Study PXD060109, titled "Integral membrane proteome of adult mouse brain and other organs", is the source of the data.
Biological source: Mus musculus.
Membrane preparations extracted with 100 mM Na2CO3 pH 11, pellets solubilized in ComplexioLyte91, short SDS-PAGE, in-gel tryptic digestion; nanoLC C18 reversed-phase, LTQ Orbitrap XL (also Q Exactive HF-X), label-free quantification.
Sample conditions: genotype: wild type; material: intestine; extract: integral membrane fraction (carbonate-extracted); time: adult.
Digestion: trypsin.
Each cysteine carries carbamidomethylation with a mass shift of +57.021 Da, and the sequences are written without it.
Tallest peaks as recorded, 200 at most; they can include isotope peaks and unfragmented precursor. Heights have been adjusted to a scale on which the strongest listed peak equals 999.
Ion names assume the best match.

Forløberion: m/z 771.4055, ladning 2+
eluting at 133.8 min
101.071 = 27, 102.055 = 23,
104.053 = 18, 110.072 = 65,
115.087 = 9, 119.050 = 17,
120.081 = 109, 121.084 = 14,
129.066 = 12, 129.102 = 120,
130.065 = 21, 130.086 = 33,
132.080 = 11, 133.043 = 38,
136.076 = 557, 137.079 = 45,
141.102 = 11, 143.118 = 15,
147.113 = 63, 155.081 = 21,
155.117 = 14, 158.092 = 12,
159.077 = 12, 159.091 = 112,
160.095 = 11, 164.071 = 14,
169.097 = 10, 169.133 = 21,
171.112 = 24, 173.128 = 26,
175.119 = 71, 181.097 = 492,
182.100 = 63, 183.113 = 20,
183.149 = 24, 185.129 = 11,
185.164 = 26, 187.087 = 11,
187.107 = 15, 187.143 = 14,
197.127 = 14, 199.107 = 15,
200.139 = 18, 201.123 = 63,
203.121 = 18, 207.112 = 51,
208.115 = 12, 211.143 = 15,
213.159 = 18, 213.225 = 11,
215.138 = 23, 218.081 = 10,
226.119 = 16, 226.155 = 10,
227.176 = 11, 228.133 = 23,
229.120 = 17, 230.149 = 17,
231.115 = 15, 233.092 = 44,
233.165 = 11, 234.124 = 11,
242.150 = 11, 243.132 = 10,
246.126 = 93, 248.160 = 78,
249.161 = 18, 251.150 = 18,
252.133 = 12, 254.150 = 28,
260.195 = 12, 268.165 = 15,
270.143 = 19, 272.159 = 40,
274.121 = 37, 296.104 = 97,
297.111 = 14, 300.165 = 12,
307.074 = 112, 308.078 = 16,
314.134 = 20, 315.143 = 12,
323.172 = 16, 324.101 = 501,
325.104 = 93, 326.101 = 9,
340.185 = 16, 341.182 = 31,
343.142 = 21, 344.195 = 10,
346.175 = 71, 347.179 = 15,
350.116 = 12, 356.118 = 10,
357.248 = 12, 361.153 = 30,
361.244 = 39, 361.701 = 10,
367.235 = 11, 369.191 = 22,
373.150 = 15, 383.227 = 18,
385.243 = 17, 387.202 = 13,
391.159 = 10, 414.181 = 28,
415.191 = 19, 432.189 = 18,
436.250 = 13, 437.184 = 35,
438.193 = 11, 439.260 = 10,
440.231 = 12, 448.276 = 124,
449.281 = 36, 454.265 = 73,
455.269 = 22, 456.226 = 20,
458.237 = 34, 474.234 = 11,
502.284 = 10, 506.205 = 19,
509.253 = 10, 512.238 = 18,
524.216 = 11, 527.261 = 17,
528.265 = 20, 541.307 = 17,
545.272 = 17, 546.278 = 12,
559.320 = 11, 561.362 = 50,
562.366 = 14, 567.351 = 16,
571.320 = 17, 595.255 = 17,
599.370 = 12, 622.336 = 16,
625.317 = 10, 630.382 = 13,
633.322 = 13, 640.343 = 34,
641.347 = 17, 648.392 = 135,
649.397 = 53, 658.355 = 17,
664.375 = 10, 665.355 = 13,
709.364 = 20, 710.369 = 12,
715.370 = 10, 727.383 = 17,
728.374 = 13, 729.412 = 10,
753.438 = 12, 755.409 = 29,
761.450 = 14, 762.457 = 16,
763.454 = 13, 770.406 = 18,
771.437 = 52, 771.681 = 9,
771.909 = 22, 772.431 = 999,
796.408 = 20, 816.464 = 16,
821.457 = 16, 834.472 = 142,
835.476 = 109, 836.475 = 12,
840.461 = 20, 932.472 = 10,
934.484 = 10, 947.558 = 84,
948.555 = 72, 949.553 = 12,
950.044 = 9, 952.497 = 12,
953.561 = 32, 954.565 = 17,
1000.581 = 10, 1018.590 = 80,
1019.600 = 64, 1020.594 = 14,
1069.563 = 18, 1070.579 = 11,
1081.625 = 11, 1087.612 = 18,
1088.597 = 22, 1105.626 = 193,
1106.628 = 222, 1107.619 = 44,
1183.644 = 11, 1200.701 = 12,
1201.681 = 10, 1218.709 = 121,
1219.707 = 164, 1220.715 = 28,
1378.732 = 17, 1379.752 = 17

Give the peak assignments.
147.113	y1+
248.160	y2+
361.244	y3+
448.276	y4+
561.362	y5+
648.392	y6+
834.472	y7+
947.558	y8+
1018.590	y9+
1105.626	y10+
1218.709	y11+
1378.732	y12+
324.101	b2+
437.184	b3+
524.216	b4+
595.255	b5+
129.102	y1-H2O+
130.086	y1-NH3+
230.149	y2-H2O+
630.382	y6-H2O+
816.464	y7-H2O+
1000.581	y9-H2O+
1087.612	y10-H2O+
1088.597	y10-NH3+
1200.701	y11-H2O+
1201.681	y11-NH3+
506.205	b4-H2O+
296.104	a2+
159.077	int SA
173.128	int IS-CO
183.113	int IS-H2O
185.129	int AL
187.143	int LT-CO
197.127	int LT-H2O
201.123	int IS
215.138	int LT
246.126	int CI-CO
254.150	int ISA-H2O
272.159	int ISA
274.121	int CI
343.142	int CIS-H2O
361.153	int CIS
369.191	int LWS-H2O
385.243	int ISAL
387.202	int LWS
432.189	int CISA
458.237	int SALW
474.234	int WSLS
133.043	imm(C(cam))
136.076	imm(Y)
159.091	imm(W)
137.079	imm(Y) 13C
160.095	imm(W) 13C
297.111	a2+ 13C
325.104	b2+ 13C
449.281	y4+ 13C
562.366	y5+ 13C
649.397	y6+ 13C
835.476	y7+ 13C
836.475	y7+ 13C2
948.555	y8+ 13C
949.553	y8+ 13C2
1019.600	y9+ 13C
1106.628	y10+ 13C
1219.707	y11+ 13C
1220.715	y11+ 13C2

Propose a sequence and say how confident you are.
YCISALWSLSLTK - 0.99

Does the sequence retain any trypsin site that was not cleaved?
Count: 0.

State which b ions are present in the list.
b2, b3, b4 and b5.